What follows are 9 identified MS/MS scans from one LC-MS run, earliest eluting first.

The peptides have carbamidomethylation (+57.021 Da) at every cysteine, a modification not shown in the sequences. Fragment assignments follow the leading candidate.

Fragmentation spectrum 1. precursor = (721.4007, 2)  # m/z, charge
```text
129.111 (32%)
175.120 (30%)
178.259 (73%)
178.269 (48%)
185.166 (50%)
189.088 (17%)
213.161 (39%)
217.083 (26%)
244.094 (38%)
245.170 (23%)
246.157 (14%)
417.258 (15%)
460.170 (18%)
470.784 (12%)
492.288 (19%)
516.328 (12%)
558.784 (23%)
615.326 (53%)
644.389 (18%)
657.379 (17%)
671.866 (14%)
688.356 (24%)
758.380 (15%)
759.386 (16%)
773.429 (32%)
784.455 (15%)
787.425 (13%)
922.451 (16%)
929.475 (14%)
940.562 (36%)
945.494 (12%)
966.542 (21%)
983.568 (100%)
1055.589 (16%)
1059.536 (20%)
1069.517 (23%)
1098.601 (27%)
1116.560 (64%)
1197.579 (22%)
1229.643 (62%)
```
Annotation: 175.120 -> y1; 185.166 -> a2; 213.161 -> b2; 558.784 -> y11++; 615.326 -> y12++; 671.866 -> y13++; 688.356 -> y5; 787.425 -> y6; 945.494 -> y8; 1059.536 -> y10; 1116.560 -> y11; 1229.643 -> y12
Interpretation: VILGGGSAVHQFTR 0.99
Formula: C64H104N20O18
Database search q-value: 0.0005

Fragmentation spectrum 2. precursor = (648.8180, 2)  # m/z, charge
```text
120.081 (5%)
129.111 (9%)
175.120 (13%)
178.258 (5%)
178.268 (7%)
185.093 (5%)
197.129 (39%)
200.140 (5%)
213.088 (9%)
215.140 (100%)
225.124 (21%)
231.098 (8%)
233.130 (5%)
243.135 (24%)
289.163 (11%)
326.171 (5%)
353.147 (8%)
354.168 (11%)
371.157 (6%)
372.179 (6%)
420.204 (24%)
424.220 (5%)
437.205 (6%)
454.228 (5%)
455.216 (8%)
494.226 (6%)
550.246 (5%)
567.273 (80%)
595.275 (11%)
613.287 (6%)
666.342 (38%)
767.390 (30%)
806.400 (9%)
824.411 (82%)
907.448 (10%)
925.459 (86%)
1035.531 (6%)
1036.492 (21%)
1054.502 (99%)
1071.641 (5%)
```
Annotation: 120.081 -> immonium F; 175.120 -> y1; 213.088 -> int. ET-H2O; 215.140 -> a2; 225.124 -> b2-H2O; 231.098 -> int. ET; 243.135 -> b2; 289.163 -> y2; 354.168 -> b3-H2O; 372.179 -> b3; 420.204 -> y3; 454.228 -> y8-H2O++; 455.216 -> b4-H2O; 550.246 -> y4-NH3; 567.273 -> y4; 613.287 -> b6-H2O; 666.342 -> y5; 767.390 -> y6; 806.400 -> y7-H2O; 824.411 -> y7; 907.448 -> y8-H2O; 925.459 -> y8; 1036.492 -> y9-H2O; 1054.502 -> y9
Interpretation: EIETGTVFMNR 0.99
Formula: C55H89N15O19S
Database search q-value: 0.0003

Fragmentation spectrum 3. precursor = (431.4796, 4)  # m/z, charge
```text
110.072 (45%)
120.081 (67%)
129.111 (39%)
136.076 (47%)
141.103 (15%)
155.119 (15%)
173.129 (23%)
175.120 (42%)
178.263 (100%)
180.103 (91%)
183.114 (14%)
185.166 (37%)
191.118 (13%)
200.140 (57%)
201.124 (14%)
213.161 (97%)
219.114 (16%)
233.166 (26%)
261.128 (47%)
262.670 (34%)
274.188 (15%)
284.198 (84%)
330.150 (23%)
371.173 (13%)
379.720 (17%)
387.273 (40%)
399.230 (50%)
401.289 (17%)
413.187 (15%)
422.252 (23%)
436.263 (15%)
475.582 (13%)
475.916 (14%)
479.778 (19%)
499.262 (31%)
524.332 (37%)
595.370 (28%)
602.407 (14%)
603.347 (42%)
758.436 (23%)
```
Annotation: 110.072 -> immonium H; 136.076 -> immonium Y; 175.120 -> y1; 200.140 -> a2; 262.670 -> y4++; 274.188 -> y2; 379.720 -> y6++; 387.273 -> y3; 436.263 -> y7++; 475.582 -> y12+++; 475.916 -> y12+++ iso1; 479.778 -> y8++; 499.262 -> y13+++; 524.332 -> y4; 595.370 -> y5; 758.436 -> y6
Interpretation: NIADDHVSLYAHLVR 0.99
Formula: C76H119N23O23
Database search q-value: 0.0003

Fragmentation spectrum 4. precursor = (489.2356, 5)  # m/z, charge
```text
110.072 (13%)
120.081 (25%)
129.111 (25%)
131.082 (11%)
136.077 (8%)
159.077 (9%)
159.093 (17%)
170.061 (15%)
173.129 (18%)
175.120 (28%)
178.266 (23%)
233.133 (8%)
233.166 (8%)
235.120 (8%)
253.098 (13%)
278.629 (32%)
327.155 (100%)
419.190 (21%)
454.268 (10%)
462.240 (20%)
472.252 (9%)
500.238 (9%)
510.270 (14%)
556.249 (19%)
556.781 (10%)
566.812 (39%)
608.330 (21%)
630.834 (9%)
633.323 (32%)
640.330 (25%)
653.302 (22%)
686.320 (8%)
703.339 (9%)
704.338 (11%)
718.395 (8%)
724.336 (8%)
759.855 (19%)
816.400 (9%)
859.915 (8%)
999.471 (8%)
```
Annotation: 110.072 -> immonium H; 120.081 -> immonium F; 131.082 -> a2; 136.077 -> immonium Y; 159.077 -> b2; 175.120 -> y1; 235.120 -> int. PH; 278.629 -> y4++; 327.155 -> y5++; 419.190 -> y3; 462.240 -> int. SLFN; 556.249 -> y4; 653.302 -> y5; 724.336 -> y17+++
Interpretation: ASLFNTDRIDHLYQDPHEDR 0.90
Formula: C105H156N32O36
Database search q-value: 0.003

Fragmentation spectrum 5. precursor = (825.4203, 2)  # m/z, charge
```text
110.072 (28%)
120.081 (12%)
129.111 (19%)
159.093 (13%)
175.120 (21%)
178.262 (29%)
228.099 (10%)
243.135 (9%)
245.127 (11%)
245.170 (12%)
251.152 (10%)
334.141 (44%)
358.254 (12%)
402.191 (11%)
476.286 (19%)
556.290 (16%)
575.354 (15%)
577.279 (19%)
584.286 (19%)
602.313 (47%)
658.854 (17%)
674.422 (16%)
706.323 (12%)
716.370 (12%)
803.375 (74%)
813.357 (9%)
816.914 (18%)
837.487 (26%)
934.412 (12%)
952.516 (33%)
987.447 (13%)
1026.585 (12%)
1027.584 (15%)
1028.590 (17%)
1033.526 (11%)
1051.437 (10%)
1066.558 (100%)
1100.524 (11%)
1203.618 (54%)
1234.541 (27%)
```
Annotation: 110.072 -> immonium H; 120.081 -> immonium F; 175.120 -> y1; 251.152 -> int. LH; 334.141 -> b3; 476.286 -> y4; 556.290 -> a5; 575.354 -> y5; 584.286 -> b5; 602.313 -> y10++; 658.854 -> y11++; 674.422 -> y6; 716.370 -> y12++; 813.357 -> b7; 816.914 -> precursor-NH3++; 837.487 -> y7; 952.516 -> y8; 1066.558 -> y9; 1203.618 -> y10
Interpretation: FADLHNDYVVSLTR 0.99
Formula: C74H112N20O23
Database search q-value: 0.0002

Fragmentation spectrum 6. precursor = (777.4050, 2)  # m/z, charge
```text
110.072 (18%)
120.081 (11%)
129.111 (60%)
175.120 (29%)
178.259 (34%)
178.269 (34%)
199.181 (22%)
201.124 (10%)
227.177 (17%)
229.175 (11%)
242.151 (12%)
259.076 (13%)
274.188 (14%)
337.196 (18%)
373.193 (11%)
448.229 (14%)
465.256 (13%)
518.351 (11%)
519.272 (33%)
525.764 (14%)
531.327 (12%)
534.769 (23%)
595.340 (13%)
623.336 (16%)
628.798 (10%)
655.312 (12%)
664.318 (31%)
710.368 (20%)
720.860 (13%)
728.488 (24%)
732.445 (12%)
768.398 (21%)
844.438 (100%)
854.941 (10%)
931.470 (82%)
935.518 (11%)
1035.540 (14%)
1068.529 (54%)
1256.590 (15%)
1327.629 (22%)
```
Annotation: 110.072 -> immonium H; 175.120 -> y1; 199.181 -> a2; 227.177 -> b2; 242.151 -> int. LAG; 373.193 -> int. LAGM; 519.272 -> y5; 525.764 -> y10-H2O++; 534.769 -> y10++; 595.340 -> a6; 623.336 -> b6; 628.798 -> y12++; 655.312 -> y13-H2O++; 664.318 -> y13++; 710.368 -> b7; 720.860 -> y14++; 768.398 -> precursor-H2O++; 844.438 -> y8; 931.470 -> y9; 1035.540 -> b10; 1068.529 -> y10; 1256.590 -> y12; 1327.629 -> y13
Interpretation: ILAGMHSPLDVMGGR 0.99
Formula: C66H112N20O19S2
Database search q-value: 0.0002

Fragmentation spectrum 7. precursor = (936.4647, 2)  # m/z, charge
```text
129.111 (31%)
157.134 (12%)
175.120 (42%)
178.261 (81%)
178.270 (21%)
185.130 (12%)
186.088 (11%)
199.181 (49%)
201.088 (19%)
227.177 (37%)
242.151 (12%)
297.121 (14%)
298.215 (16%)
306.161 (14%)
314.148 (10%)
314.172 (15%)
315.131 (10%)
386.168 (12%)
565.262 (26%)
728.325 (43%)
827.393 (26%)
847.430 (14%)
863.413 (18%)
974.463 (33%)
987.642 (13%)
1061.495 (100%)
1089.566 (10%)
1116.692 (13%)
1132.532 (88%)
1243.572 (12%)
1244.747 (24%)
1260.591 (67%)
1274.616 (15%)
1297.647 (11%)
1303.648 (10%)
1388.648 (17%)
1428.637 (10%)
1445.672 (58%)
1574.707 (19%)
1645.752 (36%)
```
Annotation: 157.134 -> int. IA-CO; 175.120 -> y1; 185.130 -> int. IA; 186.088 -> int. GQ; 199.181 -> a2; 201.088 -> int. AE; 227.177 -> b2; 297.121 -> int. EGQ-H2O; 298.215 -> b3; 306.161 -> y2; 314.148 -> int. GQQ; 314.172 -> int. IAE; 315.131 -> int. EGQ; 386.168 -> int. AEGQ; 565.262 -> y4; 728.325 -> y5; 827.393 -> y6; 974.463 -> y7; 1061.495 -> y8; 1132.532 -> y9; 1243.572 -> y10-NH3; 1260.591 -> y10; 1388.648 -> y11; 1428.637 -> y12-NH3; 1445.672 -> y12; 1574.707 -> y13; 1645.752 -> y14
Interpretation: IIAEGQQASFVYCVMR 0.99
Formula: C82H130N22O24S2
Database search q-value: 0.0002

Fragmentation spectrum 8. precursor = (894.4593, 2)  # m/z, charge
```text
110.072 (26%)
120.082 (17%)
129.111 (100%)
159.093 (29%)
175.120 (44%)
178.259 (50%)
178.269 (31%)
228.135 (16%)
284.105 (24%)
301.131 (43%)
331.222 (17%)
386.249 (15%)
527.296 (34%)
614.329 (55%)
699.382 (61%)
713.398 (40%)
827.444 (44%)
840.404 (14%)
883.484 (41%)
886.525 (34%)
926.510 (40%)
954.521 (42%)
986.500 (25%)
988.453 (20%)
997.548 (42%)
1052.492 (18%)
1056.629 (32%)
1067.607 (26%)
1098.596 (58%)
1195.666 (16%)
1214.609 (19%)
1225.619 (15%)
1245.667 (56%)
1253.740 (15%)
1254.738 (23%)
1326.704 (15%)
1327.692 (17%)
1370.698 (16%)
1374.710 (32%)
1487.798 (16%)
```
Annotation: 120.082 -> immonium F; 159.093 -> immonium W; 175.120 -> y1; 228.135 -> int. NL; 284.105 -> b2-NH3; 301.131 -> b2; 614.329 -> y11-H2O++; 699.382 -> y6; 827.444 -> y7; 926.510 -> y8; 997.548 -> y9; 1098.596 -> y10; 1245.667 -> y11; 1374.710 -> y12; 1487.798 -> y13
Interpretation: WNLEFTAVQPNLAER 0.99
Formula: C81H122N22O24
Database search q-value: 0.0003
Probable second peptide in the scan: LGYGAMQLAGPGVFGPPR (2+, m/z 894.47): 883.484 -> y9; 954.521 -> y10; 1067.607 -> y11; 1195.666 -> y12; 1326.704 -> y13

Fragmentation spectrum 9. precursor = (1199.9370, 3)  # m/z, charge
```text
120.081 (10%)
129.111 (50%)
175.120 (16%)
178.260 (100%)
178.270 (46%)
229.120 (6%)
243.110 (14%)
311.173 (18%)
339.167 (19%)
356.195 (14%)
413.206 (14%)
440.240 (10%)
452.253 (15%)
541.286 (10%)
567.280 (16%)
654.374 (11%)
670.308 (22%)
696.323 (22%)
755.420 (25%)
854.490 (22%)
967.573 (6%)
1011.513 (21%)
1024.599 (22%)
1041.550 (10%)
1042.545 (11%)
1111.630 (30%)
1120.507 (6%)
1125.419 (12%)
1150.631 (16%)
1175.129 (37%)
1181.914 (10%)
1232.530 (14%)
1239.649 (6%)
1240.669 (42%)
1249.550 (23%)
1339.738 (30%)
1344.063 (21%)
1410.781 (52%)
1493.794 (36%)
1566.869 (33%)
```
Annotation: 120.081 -> immonium F; 175.120 -> y1; 229.120 -> int. LD; 243.110 -> b2; 339.167 -> b3-NH3; 356.195 -> b3; 413.206 -> int. PSID; 440.240 -> y4; 452.253 -> b4-NH3; 541.286 -> y5; 567.280 -> b5-NH3; 654.374 -> y6; 696.323 -> b6-NH3; 755.420 -> y7; 854.490 -> y8; 967.573 -> y9; 1024.599 -> y10; 1111.630 -> y11; 1120.507 -> b9; 1175.129 -> y24++; 1232.530 -> b10-NH3; 1239.649 -> y25++; 1240.669 -> y12; 1249.550 -> b10; 1339.738 -> y13; 1410.781 -> y14; 1566.869 -> y16
Interpretation: QNILDEMEFEPSIDAADIGVAVESGIVTLTGHAR 0.99
Formula: C155H249N41O55S
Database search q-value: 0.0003

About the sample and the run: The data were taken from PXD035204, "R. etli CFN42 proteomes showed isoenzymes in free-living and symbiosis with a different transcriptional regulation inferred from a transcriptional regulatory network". organism=Rhizobium etli CFN 42. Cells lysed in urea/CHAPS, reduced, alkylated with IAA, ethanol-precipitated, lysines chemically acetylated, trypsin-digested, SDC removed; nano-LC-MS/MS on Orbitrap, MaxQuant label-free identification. Enzymatic digestion was performed using trypsin. MS instrument: LTQ | fragmentation: HCD.